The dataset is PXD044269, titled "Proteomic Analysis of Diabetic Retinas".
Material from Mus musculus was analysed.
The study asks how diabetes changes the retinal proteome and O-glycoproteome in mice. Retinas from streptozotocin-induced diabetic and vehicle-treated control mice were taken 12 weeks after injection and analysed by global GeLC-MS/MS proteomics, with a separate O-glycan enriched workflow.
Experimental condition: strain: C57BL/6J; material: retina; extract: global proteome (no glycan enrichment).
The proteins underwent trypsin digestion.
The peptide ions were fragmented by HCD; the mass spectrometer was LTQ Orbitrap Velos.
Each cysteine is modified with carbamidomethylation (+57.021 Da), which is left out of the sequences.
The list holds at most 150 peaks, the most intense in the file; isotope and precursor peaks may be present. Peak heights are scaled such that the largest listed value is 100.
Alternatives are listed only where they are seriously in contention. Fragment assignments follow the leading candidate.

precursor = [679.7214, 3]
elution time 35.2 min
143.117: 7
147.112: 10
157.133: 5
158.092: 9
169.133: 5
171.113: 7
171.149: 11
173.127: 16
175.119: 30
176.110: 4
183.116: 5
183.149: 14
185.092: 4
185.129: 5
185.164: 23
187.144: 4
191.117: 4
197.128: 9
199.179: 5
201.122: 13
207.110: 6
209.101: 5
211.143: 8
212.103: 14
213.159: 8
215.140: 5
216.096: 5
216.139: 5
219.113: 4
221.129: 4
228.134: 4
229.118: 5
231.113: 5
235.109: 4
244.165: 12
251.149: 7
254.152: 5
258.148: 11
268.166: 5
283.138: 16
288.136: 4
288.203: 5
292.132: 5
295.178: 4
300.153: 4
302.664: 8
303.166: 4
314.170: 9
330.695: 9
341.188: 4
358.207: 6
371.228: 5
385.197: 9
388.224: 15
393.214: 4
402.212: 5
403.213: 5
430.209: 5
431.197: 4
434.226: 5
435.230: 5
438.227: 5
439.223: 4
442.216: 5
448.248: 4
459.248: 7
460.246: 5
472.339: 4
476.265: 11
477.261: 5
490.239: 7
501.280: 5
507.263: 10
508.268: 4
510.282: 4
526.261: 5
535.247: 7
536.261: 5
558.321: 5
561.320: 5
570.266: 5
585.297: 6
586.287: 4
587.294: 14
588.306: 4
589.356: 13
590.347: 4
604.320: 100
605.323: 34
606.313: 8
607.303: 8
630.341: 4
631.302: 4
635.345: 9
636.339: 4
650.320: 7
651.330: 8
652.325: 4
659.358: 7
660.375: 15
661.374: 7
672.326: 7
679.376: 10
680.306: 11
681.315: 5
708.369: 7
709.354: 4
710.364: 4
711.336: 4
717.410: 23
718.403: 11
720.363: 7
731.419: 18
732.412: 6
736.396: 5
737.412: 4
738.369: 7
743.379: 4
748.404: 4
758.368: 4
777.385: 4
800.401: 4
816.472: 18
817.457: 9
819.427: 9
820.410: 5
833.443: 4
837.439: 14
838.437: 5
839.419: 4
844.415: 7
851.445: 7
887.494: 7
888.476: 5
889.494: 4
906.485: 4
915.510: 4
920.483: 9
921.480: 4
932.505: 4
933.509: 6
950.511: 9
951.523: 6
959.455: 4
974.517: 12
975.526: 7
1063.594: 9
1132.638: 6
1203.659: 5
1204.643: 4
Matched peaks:
175.119	y1 +R
507.263	y4 +NAF
604.320	y5 +P
302.664	y5^2
717.410	y6 +I
816.472	y7 +V
887.494	y8 +A
213.159	b2 +VL
635.345	b6
736.396	b7 +T
837.439	b8 +T
950.511	b9 +L
1063.594	b10 +L
158.092	y1-17
490.239	y4-17
587.294	y5-17
819.427	b8-18
932.505	b9-18
1132.638	b11-18
1203.659	b12-18
185.164	a2
283.138	internal PNA
371.228	internal LSAV
430.209	internal PNAF
303.166	y5^2+i
508.268	y4+i
605.323	y5+i
838.437	b8+i
951.523	b9+i
Likeliest peptide: VLGDIHTTLLSAVIPNAFR
Estimated confidence: high
Mods: none; Chemical formula: C93H153N25O26; Mass error: +0.3 ppm; Intensity explained: 35%; Neutral mass: 2036.142 Da; Stretches of unproven order: V1-L2, G3-H6, N16-F18